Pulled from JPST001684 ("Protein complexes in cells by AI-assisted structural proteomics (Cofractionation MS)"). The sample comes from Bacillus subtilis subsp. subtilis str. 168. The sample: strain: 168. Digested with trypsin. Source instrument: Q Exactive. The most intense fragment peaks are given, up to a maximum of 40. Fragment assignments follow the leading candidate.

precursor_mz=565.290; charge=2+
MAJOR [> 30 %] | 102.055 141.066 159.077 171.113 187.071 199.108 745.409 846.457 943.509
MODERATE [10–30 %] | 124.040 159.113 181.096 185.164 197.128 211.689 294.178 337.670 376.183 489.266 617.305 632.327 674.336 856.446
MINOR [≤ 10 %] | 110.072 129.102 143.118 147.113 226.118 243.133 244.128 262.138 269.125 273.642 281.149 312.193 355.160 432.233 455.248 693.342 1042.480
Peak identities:
- 147.11: y1
- 262.14: y2
- 376.18: y3
- 489.27: y4
- 632.33: y5
- 745.41: y6
- 846.46: y7
- 943.51: y8
- 187.07: b2
- 129.10: y1-H2O
- 244.13: y2-H2O
- 159.08: a2
- 171.11: internal-PT-CO
- 181.10: internal-PT-H2O
- 199.11: internal-PT
- 294.18: internal-PTL-H2O
- 312.19: internal-PTL
- 455.25: internal-PTLE[Methyl]
- 102.06: Imm-E
What it could be:
  GEPTLE[Methyl]LNDK (prob. 90%)
Modified residues: methylation on E6
Molecular formula: C48H80N12O19
Calculated monoisotopic mass: 1128.5663 Da
Intensity explained: 71%
Bond coverage: 8 of 9
Source protein: Glutamine synthetase (glnA, P12425)